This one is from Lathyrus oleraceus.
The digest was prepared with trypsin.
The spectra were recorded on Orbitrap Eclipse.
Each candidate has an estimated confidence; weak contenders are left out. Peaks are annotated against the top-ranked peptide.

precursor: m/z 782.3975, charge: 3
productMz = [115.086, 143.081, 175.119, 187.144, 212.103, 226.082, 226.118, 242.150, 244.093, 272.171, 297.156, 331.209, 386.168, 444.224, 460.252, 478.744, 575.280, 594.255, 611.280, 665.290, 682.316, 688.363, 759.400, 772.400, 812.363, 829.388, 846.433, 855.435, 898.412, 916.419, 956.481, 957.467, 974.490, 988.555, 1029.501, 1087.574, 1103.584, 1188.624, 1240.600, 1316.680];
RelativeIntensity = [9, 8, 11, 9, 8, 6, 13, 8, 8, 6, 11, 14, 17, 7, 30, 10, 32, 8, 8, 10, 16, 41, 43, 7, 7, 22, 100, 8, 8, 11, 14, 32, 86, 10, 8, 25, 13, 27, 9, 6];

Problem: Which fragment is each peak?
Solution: y1 +R 175.119, y3 +GV 331.209, y4 +E 460.252, y5 +D 575.280, y6 +L 688.363, y7 +A 759.400, y8 +S 846.433, y9 +Q 974.490, y10 +L 1087.574, y11 +T 1188.624, y12 +Q 1316.680, b2 +AA 143.081, b4 +EN 386.168, b6 +PQ 611.280, b7 +A 682.316, b8 +F 829.388, b9 +S 916.419, b10 +L 1029.501, y9-H2O 956.481, y9-NH3 957.467, y9-H2O 2+ 478.744, b6-NH3 594.255, b7-NH3 665.290, b8-NH3 812.363, b9-H2O 898.412, b12-H2O 1240.600, a2 115.086, internal NP 212.103, internal EN-H2O 226.082, internal PQ 226.118, internal LQ 242.150, internal EN 244.093, internal PQA 297.156, internal PQAF 444.224

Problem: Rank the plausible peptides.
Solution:
#1 AAENPQAFSLQTLQSALDEGVR, 99%